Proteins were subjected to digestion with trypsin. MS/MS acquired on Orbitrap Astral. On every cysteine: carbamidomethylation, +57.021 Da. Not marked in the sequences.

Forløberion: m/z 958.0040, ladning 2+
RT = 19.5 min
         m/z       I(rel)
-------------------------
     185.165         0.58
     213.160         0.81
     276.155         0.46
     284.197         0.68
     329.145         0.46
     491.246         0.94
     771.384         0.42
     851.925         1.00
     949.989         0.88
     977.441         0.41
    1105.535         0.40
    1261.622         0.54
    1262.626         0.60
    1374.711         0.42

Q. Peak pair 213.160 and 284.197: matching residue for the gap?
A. Gap: 71.037 | Match: alanine (A) | Residue mass: 71.037

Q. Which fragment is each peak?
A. 185.165 a2; 213.160 b2; 276.155 y2; 284.197 b3; 329.145 internal AEQ; 491.246 y4; 851.925 y15^2+; 977.441 y8; 1105.535 y9; 1261.622 y11; 1262.626 y11 iso1; 1374.711 y12

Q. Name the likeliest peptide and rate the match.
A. IVAEQLGVKEEEVTNEK
Reliability: very high, 99%

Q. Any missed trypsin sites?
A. The number of missed sites is 1: after K9.

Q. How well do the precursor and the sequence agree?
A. The computed m/z is 958.0046; the error is therefore -0.6 ppm.